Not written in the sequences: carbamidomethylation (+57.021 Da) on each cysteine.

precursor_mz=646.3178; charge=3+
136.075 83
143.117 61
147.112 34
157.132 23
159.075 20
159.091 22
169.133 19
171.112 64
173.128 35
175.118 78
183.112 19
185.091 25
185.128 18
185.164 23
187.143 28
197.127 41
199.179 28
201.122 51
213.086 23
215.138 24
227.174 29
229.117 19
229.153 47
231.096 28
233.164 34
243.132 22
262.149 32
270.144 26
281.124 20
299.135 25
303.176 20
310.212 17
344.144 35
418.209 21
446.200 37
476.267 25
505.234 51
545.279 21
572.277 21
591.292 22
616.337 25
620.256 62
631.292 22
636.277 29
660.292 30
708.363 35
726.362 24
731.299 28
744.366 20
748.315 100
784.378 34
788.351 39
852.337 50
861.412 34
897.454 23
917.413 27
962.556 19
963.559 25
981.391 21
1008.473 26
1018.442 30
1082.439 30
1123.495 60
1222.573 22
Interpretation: GLVPSNFVDFIQDNESR (prob. 99%)
Mods: none
Chemical formula: C85H129N23O29
Mass error: -0.6 ppm
Share of listed intensity explained: 36%
Backbone bonds with an ion: 10 of 16
Organism: Mus musculus
Stretches of unproven order: G1-L2, V3-F7, N14-E15
Fragment assignments: a2 143.117, b2 171.112, y1 175.118, y2 262.149, internal-PSN-H2O 281.124, internal-PSN 299.135, internal-LVP 310.212, internal-PSNF 446.200, y4 505.234, y5 620.256, internal-PSNFVD 660.292, y6-NH3 731.299, y6 748.315, y7 861.412, y8 1008.473, y9 1123.495, y10 1222.573

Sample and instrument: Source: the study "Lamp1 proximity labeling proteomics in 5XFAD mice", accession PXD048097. The sample originates from Mus musculus. The sample: treatment: proximity labeling with Lamp1 bait. Digest: trypsin. How were the spectra acquired? On Q Exactive, using HCD.